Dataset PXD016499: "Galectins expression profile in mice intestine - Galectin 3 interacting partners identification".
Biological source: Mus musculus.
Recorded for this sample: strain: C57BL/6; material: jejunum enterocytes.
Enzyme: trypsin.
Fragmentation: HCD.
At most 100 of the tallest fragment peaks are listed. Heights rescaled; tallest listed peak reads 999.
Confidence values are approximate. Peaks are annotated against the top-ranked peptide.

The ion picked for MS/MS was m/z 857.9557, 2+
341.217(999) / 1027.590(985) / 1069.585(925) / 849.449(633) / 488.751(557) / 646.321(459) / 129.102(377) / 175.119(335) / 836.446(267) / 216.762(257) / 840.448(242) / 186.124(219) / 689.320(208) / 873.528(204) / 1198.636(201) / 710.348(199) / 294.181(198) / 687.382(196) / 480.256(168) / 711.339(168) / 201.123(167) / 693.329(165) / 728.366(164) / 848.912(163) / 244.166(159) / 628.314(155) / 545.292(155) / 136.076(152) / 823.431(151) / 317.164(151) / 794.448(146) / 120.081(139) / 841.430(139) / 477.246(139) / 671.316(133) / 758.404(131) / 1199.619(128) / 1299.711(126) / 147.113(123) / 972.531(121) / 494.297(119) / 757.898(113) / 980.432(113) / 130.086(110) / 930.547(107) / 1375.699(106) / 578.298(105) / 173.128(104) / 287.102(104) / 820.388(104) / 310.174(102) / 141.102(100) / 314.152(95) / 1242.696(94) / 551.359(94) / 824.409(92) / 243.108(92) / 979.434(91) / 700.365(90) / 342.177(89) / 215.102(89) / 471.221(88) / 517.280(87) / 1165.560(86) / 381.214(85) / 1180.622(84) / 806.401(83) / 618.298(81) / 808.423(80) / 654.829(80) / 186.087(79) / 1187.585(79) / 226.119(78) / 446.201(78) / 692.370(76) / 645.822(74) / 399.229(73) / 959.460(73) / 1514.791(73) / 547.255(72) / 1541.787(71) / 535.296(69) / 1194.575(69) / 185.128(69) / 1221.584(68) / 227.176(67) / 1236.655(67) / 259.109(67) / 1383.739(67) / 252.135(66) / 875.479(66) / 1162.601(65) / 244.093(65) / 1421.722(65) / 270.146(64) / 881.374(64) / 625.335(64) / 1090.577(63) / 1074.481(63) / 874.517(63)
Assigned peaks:
- 147.113: y1 +K
- 294.181: y2 +F
- 494.297: y4 +SI
- 625.335: y5 +M
- 875.479: y7 +HL
- 972.531: y8 +P
- 1069.585: y9 +P
- 535.296: y9^2
- 1198.636: y10 +E
- 1383.739: y12 +GK
- 692.370: y12^2
- 1514.791: y13 +M
- 757.898: y13^2
- 808.423: y14^2 +T
- 201.123: b2 +VT
- 517.280: b5 +MGK
- 646.321: b6 +E
- 1090.577: b10
- 654.829: b12^2 +MS
- 1421.722: b13 +I
- 129.102: y1-H2O
- 130.086: y1-NH3
- 1180.622: y10-H2O
- 314.152: b3-H2O
- 628.314: b6-H2O
- 645.822: b12-H2O^2
- 173.128: a2
- 849.449: precursor-NH3^2
- 317.164: internal MGK
- 120.081: Imm-F
- 758.404: y13^2 iso1
Leading candidate: VTMGKEPPHLMSIFK, 99%
Modifications: none | Molecular formula: C78H127N19O20S2 | Monoisotopic mass: 1713.8946 Da | Precursor mass error: +1.3 ppm | Matched intensity: 34% | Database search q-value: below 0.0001 | Taxon: Mus musculus | Neutral mass: 1713.897 Da